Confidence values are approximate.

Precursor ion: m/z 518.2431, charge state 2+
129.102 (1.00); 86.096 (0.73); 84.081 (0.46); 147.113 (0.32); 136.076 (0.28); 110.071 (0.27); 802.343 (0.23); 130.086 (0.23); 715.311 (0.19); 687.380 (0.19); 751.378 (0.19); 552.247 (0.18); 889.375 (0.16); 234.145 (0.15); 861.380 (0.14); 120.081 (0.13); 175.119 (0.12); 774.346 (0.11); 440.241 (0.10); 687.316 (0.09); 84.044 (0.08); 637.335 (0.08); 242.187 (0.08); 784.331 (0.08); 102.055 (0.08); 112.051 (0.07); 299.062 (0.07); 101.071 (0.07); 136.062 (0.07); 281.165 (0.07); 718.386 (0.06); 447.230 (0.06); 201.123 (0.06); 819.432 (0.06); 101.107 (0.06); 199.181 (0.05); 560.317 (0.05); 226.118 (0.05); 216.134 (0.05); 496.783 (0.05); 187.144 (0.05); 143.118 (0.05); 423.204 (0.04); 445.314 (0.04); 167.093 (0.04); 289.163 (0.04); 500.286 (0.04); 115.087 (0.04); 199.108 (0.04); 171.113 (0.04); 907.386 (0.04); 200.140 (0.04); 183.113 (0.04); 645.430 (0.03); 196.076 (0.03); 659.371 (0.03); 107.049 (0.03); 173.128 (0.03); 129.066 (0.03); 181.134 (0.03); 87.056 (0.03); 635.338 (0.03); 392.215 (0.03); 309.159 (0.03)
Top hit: KTIEY[Phospho]SSK
How sure: 60%
Alternatives: KT[Phospho]IEYSSK (35%)
The site of the modification is ambiguous.
Neutral mass: 1034.472 Da
Assigned peaks (best match):
- y1, 147.113
- y2, 234.145
- y7, 907.386
- b5, 715.311
- b6, 802.343
- b7, 889.375
- y1-H2O, 129.102
- y1-NH3, 130.086
- y2-H2O, 216.134
- b6-H2O, 784.331
- a1, 101.107
- a5, 687.316
- a6, 774.346
- a7, 861.380
- Imm-E-H2O, 84.044
- Imm-K-NH3, 84.081
- Imm-L/I, 86.096
- Imm-E, 102.055
- Imm-Y, 136.076

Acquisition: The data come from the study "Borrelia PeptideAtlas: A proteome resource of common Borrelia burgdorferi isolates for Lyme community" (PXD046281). Derived from Borreliella burgdorferi. The sample: run type: fraction series; strain: B31-5A4; extract: total proteome, high pH reversed-phase fractionation; fraction: fraction 3.